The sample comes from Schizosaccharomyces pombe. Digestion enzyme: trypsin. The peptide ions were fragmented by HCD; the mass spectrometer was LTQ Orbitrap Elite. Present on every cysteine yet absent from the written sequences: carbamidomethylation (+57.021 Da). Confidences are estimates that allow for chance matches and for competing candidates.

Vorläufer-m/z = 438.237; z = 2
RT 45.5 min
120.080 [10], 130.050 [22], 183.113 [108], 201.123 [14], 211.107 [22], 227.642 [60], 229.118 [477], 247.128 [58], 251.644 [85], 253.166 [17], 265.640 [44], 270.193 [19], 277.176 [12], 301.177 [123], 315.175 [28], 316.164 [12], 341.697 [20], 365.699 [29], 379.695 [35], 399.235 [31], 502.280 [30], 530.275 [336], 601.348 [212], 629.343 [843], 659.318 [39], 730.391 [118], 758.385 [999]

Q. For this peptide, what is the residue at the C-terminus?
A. Valine, V.

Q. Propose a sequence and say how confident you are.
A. LREMVEV
Posterior probability: 99%
Alternative assignments: none close

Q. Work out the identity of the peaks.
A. y2-H2O = 229.118, y2 = 247.128, b2-NH3 = 253.166, b4(2+) = 265.640, b2 = 270.193, b5(2+) = 315.175, b6(2+) = 379.695, b3 = 399.235, a4 = 502.280, b4 = 530.275, a5 = 601.348, b5 = 629.343, a6 = 730.391, b6 = 758.385

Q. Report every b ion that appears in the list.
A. b2, b3, b4, b5 and b6.

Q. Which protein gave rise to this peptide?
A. Large ribosomal subunit protein eL43A (rpl4301, Q9HGL8), residues 88 to 94; it is shared, with other genes numbering 1.